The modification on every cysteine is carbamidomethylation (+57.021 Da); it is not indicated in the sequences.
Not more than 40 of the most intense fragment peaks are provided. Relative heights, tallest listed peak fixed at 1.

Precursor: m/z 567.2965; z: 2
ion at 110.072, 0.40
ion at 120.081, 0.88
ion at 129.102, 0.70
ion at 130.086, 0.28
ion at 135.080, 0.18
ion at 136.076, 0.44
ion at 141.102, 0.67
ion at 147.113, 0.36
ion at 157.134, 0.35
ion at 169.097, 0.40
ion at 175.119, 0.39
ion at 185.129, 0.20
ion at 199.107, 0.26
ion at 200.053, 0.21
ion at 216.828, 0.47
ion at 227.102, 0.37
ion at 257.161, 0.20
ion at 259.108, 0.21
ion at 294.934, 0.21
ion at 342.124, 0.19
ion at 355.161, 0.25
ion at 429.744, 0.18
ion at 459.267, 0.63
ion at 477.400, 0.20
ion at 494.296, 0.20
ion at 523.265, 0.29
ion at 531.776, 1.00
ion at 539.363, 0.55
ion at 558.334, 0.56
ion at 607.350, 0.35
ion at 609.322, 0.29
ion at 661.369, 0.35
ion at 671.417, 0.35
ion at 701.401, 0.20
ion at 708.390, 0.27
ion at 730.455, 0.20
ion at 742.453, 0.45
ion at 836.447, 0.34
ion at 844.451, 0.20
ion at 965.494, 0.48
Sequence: APEQVDSFLK
Posterior probability: 0.99
Mods: none; Molecular formula: C51H80N12O17; Calculated monoisotopic mass: 1132.5764 Da; Matched intensity: 44%; Cleavages seen: 7 of 9; Protein match: Adenylosuccinate lyase (A0A0F7SI65); Protein positions: 446-455; Precursor neutral mass: 1132.578 Da
Assigned peaks:
531.776 y9++
120.081 imm F
129.102 y1-H2O+
141.102 a2+
965.494 y8+
169.097 b2+
147.113 y1+
836.447 y7+
609.322 y5+
523.265 y9-NH3++
130.086 y1-NH3+
708.390 y6+
355.161 PEQ internal
494.296 y4+

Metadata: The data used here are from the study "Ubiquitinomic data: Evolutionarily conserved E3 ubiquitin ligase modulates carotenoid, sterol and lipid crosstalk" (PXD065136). Taxon: Phaffia rhodozyma. Recorded for this sample: strain: CBS 6938; genotype: wild type; material: cells; time: 12 h culture; extract: K-ε-GG ubiquitin remnant peptide enrichment. The digest was prepared with trypsin. Peptides were fragmented with HCD and the spectra were recorded on Q Exactive HF-X.